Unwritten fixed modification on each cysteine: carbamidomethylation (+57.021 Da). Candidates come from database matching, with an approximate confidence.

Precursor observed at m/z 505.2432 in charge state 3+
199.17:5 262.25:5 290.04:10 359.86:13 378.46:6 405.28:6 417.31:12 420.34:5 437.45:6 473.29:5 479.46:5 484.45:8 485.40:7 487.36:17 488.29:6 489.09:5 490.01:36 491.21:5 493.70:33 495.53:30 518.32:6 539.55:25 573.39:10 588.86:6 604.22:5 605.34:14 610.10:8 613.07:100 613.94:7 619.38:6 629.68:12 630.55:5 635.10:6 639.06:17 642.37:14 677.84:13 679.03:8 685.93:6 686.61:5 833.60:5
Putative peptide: CEFVMEVTNKTR 0.99
Mods: only the fixed ones; Calculated monoisotopic mass: 1512.7065 Da; Mass error: +0.8 ppm; Bond coverage: 7 of 11; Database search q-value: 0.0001; Organism: Mus musculus; Observed mass: 1512.708 Da; Order not fixed by the main ion series: M5-E6, N9-R12
Assigned peaks: 290.04 (b2), 359.86 (y6^2+), 490.01 (y8^2+), 518.32 (y4), 539.55 (y9^2+), 613.07 (y10^2+), 619.38 (y5), 677.84 (y11^2+)

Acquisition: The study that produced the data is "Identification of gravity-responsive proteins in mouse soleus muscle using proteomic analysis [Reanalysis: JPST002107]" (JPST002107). The sample is from Mus musculus. enzyme=trypsin. Fragmentation by CID; spectra measured on LTQ Orbitrap Elite. Fragments were measured at unit resolution, so match them within 0.5 m/z.